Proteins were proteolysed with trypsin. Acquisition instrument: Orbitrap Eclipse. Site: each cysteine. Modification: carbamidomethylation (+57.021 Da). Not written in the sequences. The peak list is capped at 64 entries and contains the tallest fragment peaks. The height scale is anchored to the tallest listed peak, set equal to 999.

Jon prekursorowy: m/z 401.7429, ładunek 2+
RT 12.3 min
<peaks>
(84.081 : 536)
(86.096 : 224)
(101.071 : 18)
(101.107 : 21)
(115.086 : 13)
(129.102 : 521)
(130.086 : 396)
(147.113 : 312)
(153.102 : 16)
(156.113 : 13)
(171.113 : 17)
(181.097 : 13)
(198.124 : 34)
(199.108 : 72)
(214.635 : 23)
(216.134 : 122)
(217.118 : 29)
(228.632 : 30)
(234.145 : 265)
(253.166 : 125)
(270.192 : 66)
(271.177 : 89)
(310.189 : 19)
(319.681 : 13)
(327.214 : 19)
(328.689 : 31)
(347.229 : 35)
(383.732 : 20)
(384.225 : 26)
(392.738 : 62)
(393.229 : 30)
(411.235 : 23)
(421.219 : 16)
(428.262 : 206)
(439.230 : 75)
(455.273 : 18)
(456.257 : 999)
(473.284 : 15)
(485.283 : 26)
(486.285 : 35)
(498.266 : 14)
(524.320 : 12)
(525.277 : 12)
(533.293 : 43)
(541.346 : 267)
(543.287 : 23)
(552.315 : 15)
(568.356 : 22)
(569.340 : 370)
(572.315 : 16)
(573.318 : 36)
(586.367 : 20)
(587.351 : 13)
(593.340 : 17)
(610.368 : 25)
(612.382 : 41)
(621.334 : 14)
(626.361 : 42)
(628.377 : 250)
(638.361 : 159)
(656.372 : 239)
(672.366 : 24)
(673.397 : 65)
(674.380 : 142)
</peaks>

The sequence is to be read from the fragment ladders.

Taking the precursor at m/z 401.7429 with its charge of 2+, we get a neutral mass of 801.471 Da.

y ladder (C-terminus first), start = water + proton (19.018):
y1 147.113: +128.095 = K
y2 234.145: +87.032 = S
y3 347.229: +113.084 = L/I
y ion 533.293: +186.064 = a gap that could be W, or A + D, or E + G
The last y ion falls 269.19 short of MH+, which corresponds to a gap that could be L/I + R

The b series goes from the N-terminus, and its starting value is a proton (1.007):
b2 270.192: +269.185 = a gap that could be L/I + R
b3 327.214: +57.022 = G
b4 456.257: +129.043 = E
b5 569.340: +113.083 = L/I
b6 656.372: +87.032 = S
From the last b ion to the whole peptide (MH+ - H2O): 128.10 = K

From these steps alone: <gap 269.185>GELSK. Mass does not tell L from I, so L stands for either.

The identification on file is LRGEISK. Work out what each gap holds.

269.185 Da is LR, whose residues add up to 269.185.
Peptide mass: 801.471 Da (calculated).

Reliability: 99%
Explained peaks: imm. K-NH3 at 84.081, imm. L/I at 86.096, imm. K at 101.107, y1-H2O at 129.102, y1-NH3 at 130.086, y1 at 147.113, y2-H2O at 216.134, y2-NH3 at 217.118, b4++ at 228.632, y2 at 234.145, b2-NH3 at 253.166, b2 at 270.192, b3-NH3 at 310.189, b6-H2O++ at 319.681, b3 at 327.214, b6++ at 328.689, y3 at 347.229, precursor-H2O++ at 392.738, precursor-NH3++ at 393.229, a4 at 428.262, b4-NH3 at 439.230, b4 at 456.257, y5 at 533.293, a5 at 541.346, b5-NH3 at 552.315, b5 at 569.340, a6 at 628.377, b6-H2O at 638.361, b6 at 656.372, y6-NH3 at 672.366